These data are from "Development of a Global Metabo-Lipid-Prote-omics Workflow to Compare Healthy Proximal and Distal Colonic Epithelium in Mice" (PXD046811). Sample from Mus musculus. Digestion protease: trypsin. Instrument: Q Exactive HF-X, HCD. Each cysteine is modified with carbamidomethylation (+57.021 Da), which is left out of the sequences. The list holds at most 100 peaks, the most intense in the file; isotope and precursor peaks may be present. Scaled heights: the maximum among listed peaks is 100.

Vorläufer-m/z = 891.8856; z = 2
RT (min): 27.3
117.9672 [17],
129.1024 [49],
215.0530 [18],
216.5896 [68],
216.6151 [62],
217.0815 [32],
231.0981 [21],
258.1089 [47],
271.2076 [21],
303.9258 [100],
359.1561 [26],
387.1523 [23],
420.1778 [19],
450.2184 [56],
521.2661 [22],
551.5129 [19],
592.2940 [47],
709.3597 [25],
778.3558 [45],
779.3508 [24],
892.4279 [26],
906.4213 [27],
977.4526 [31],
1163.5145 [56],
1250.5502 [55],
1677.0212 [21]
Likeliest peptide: SSTEQSGEAQGEAAKSES, 0.90
Mods: none; Matched intensity: 49%; Protein match: cAMP-dependent protein kinase inhibitor alpha (Pkia, P63248); Residues: 59-76; Protein's organism: Mus musculus; Order not fixed by the main ion series: S1-Q5, G7-E8, G11-E12, K15-S18
Annotated peaks: y2-H2O at 217.08; int. TE at 231.10; b3-H2O at 258.11; int. TEQ at 359.16; b4-H2O at 387.15; y4 at 450.22; y6 at 592.29; y8 at 778.36; y9 at 906.42; y10 at 977.45; y12 at 1163.51; y13 at 1250.55